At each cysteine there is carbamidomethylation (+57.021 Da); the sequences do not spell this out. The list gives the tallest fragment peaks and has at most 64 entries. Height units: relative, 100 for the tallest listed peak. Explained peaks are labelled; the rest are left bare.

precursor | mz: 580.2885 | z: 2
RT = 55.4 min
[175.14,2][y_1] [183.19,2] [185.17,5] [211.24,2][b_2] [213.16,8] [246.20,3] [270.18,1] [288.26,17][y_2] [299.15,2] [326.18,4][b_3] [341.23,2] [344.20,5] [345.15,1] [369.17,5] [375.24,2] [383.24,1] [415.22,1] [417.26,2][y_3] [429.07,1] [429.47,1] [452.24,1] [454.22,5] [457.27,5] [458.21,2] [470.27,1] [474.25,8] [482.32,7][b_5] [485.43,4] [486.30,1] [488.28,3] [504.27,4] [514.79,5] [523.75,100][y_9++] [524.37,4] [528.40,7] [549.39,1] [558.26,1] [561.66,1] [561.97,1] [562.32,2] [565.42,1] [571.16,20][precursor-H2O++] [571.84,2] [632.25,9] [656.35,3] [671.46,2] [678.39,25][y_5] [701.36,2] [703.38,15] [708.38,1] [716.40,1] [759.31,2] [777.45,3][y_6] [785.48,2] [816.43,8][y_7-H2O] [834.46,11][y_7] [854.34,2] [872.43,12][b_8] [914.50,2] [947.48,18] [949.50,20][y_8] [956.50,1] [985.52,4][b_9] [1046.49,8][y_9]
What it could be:
1) IPDGVTCEIR, secure, 99%
Mods: only the fixed ones | Chemical formula: C48H82N14O17S | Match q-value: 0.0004 | Protein match: Large ribosomal subunit protein uL6 alpha-beta domain-containing protein (AB1Y20_003292, A0AB34JEE3) | Residues: 12-21 | Taxon: Prymnesium parvum

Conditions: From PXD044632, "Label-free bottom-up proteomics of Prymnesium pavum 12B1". Species of origin: Prymnesium parvum. Sample conditions: strain: 12B1; material: lyophilized cell pellet; extract: tryptic peptides (urea/SDS lysate). The proteins were cleaved with trypsin. Spectra were recorded on Orbitrap Fusion using CID fragmentation. Fragment tolerance: 0.5 m/z.